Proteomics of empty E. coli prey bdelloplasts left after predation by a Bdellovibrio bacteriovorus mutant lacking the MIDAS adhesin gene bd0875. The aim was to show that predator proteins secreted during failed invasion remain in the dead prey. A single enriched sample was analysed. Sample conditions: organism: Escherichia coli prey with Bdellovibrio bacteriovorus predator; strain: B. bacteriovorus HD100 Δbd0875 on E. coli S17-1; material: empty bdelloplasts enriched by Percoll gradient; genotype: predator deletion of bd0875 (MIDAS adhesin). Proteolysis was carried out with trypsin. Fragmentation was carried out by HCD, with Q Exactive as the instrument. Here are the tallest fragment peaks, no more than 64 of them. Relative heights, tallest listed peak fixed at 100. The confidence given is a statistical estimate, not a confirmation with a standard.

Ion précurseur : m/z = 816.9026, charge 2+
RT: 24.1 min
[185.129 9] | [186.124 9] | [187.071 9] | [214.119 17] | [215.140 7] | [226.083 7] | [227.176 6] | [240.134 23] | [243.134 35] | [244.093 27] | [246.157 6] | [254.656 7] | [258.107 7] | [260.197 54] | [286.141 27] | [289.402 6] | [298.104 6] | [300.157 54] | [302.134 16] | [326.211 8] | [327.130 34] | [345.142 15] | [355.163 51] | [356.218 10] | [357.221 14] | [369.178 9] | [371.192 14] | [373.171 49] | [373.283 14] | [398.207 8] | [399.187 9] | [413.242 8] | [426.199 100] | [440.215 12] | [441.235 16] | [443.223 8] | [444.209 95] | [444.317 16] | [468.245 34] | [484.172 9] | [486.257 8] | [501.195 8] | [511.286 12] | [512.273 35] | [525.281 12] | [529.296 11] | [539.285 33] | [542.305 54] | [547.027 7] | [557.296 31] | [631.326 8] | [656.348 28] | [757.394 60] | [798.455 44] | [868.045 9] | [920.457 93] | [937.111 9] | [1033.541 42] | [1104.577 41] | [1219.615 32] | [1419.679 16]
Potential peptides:
1. VNEADALYTNPAQAR, 0.99
Error: +0.2 ppm
Explained intensity: 33%
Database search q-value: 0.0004
Order taken from the database: V1-N2, E3-A4, P11-Q13, A14-R15
Annotation: [(186.124, "a2"), (214.119, "b2"), (246.157, "y2"), (258.107, "int(ADA)"), (300.157, "int(DAL)"), (371.192, "int(ADAL)"), (525.281, "y5-NH3"), (542.305, "y5"), (656.348, "y6"), (757.394, "y7"), (920.457, "y8"), (1033.541, "y9"), (1104.577, "y10"), (1219.615, "y11"), (1419.679, "y13")]